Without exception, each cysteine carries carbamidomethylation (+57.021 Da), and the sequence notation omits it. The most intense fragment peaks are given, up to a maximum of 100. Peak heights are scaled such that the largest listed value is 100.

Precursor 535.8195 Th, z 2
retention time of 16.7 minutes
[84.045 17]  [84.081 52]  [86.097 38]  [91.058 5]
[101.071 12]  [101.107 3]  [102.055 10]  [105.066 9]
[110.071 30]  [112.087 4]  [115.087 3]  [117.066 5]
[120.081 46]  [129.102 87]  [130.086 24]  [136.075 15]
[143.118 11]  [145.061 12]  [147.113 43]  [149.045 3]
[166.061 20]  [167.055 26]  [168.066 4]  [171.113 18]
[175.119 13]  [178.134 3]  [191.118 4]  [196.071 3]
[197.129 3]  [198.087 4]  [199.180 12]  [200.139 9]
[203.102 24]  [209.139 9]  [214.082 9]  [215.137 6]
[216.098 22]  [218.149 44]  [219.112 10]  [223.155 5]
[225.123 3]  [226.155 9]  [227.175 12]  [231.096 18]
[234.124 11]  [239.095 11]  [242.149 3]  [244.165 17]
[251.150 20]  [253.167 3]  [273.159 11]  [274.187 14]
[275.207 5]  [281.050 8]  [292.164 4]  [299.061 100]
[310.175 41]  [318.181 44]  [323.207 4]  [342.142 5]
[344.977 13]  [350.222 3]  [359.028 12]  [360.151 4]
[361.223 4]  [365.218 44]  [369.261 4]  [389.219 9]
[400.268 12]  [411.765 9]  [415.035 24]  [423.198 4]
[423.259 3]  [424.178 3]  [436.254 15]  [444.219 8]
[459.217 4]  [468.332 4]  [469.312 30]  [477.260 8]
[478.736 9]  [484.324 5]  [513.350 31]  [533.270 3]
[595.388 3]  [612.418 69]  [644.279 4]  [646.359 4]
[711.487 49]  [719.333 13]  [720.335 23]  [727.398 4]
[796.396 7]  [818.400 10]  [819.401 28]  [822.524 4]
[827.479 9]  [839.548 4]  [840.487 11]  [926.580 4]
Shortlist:
1) GSSQVVLRPK, high, 99%
Mods: none
Molecular formula: C46H83N15O14
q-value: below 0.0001
Protein match: D-2-hydroxyglutarate dehydrogenase, mitochondrial (MEDL_62407, A0A8S3V789)
Taxon: Mytilus edulis
Neutral mass: 1069.624 Da
Annotation: 84.045: immonium Q-NH3; 84.081: immonium K-NH3; 86.097: immonium L/I; 101.071: immonium Q; 101.107: immonium K; 112.087: immonium R-NH3; 117.066: a2; 129.102: y1-H2O; 130.086: y1-NH3; 145.061: b2; 147.113: y1; 214.082: b3-H2O; 226.155: y2-H2O; 244.165: y2; 342.142: b4-H2O; 360.151: b4; 369.261: internal-VLR; 400.268: y3; 411.765: y7-NH3++; 459.217: b5; 468.332: internal-VVLR; 513.350: y4; 595.388: y5-NH3; 612.418: y5; 711.487: y6; 822.524: y7-NH3; 827.479: b8; 839.548: y7; 926.580: y8

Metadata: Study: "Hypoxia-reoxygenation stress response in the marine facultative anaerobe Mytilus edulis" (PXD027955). Source organism: Mytilus edulis. The sample: material: digestive gland mitochondria; extract: phosphoprotein enrichment; treatment: normoxic control. The protein sample was treated with trypsin for digestion. The measurements were made on Q Exactive.